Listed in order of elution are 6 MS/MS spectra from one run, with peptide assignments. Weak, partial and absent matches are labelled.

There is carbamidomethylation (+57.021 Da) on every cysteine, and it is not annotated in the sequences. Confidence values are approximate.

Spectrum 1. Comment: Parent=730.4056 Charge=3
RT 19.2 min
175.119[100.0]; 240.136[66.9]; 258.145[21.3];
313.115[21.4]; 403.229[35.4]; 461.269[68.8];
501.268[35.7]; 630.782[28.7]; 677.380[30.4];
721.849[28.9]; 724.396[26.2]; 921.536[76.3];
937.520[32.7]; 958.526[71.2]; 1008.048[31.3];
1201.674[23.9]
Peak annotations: no ion series assigned
Peptide: not identified
Precursor neutral mass: 2188.195 Da

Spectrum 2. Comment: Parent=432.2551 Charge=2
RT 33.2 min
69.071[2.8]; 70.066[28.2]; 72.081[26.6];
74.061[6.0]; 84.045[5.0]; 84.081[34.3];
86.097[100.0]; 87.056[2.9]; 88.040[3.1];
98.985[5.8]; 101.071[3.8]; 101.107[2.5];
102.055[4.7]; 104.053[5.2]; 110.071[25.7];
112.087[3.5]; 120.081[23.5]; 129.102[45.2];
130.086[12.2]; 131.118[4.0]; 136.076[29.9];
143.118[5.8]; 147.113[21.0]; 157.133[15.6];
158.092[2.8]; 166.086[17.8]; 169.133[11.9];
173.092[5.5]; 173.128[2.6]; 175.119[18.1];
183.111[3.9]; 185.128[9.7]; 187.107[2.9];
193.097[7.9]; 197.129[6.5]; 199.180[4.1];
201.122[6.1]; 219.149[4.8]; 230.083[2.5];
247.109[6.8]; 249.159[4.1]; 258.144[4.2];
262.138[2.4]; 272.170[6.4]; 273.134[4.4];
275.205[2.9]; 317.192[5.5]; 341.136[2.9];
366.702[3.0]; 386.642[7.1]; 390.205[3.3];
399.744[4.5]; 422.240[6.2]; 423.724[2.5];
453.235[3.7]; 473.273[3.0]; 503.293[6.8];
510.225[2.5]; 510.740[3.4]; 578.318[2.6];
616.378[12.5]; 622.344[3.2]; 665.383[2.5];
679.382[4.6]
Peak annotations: y_1 147.113, y_3 422.240, y_6 679.382, b_2 185.128, y_1-H2O 129.102, y_1-NH3 130.086, y_2-NH3 258.144, y_7-H2O²⁺ 366.702, a_2 157.133, imm V 72.081, imm T 74.061, imm Q-NH3 84.045, imm K-NH3 84.081, imm L/I 86.097, imm Q 101.071, imm K 101.107, imm F 120.081
Peptide: IATGVFQK (50%)
Precursor neutral mass: 862.496 Da

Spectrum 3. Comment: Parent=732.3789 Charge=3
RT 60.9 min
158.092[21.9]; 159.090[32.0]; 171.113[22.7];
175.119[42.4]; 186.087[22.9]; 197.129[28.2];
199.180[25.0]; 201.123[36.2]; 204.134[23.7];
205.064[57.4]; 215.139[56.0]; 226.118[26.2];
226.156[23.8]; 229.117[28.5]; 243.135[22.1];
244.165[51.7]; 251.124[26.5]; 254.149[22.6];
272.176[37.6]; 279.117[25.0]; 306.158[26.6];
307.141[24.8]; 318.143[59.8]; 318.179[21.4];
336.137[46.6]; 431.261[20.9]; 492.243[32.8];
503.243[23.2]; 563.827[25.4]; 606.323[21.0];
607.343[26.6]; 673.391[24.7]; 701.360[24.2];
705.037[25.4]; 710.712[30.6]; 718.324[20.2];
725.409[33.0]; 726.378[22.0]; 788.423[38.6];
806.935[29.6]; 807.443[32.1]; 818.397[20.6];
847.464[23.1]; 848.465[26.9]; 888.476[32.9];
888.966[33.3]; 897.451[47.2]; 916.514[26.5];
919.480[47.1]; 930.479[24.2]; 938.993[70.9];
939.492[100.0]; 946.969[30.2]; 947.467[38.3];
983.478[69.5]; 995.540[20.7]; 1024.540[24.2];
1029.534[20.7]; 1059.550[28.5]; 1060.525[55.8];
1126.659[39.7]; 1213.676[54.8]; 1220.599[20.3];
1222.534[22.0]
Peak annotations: no ion series assigned
Peptide: no confident match
Precursor neutral mass: 2194.115 Da
Several fragments fit a peptide of similar m/z: M[Oxidation]GLTYYHVSPLKDLEINGK [z=3] - y_2 204.134, b_2 205.064, y_3 318.179, y_4 431.261, y_6 673.391, y_8 916.514, y_11 1213.676

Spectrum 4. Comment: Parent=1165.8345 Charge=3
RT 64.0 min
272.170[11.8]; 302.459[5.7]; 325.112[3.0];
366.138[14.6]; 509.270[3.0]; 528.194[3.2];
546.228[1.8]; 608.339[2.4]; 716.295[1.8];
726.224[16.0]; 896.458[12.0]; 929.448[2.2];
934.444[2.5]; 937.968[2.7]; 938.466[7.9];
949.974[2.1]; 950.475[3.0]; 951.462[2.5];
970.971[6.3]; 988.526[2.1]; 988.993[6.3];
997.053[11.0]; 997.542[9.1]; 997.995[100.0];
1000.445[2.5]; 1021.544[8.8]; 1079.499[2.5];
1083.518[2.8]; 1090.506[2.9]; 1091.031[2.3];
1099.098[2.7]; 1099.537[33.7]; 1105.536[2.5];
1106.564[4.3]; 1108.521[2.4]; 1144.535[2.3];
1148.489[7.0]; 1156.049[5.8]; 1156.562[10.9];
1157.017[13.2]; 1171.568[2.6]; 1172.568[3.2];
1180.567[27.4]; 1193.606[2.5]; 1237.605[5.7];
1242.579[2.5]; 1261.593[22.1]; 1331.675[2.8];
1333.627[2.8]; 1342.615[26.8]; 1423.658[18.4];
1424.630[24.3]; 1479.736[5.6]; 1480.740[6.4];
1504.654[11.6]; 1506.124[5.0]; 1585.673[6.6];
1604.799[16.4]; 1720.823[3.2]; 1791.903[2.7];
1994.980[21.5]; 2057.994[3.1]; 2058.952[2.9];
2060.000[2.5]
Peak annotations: no ion series assigned
Peptide: not identified
Precursor neutral mass: 3494.482 Da

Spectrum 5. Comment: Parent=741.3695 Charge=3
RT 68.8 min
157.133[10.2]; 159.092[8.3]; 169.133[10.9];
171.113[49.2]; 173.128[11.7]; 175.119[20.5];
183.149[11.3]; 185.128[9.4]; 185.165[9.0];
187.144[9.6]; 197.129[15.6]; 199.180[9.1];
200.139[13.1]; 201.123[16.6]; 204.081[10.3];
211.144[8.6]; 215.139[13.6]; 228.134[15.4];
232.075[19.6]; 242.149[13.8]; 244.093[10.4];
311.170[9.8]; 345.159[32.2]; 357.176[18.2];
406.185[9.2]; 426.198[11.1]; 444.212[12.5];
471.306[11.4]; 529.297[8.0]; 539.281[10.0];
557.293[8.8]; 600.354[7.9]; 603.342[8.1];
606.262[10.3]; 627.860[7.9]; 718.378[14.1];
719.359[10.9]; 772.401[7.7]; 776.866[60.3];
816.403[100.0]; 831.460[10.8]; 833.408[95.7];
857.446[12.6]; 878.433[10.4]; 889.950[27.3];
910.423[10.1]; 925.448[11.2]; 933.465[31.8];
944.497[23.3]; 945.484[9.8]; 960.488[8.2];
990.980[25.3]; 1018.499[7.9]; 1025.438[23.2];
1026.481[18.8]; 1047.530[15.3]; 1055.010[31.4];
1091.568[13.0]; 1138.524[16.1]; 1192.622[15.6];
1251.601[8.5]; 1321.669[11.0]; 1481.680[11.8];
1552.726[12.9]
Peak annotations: no ion series assigned
Peptide: unidentified
Precursor neutral mass: 2221.087 Da

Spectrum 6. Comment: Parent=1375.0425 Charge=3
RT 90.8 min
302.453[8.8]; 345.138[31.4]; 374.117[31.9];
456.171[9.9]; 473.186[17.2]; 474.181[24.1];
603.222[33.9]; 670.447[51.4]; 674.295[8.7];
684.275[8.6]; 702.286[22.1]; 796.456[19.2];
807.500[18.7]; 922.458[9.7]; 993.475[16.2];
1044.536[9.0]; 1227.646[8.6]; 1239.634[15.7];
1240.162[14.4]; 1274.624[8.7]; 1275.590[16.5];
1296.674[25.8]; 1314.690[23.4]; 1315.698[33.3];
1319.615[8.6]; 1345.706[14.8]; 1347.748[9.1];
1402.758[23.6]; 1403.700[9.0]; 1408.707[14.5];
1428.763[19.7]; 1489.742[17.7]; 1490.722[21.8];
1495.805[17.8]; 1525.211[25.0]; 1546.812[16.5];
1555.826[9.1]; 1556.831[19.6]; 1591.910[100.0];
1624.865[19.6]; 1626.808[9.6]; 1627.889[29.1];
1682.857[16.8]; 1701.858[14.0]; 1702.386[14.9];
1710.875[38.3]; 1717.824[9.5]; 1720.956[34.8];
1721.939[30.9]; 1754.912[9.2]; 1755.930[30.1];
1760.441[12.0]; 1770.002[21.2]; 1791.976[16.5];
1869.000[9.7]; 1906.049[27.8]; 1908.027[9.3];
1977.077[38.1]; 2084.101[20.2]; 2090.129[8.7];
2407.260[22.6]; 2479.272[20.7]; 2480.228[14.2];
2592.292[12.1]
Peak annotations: no ion series assigned
Peptide: not identified
Precursor neutral mass: 4122.106 Da

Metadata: Species sampled: Nasonia vitripennis. The protease used was trypsin. Note that the instrument was Q Exactive HF.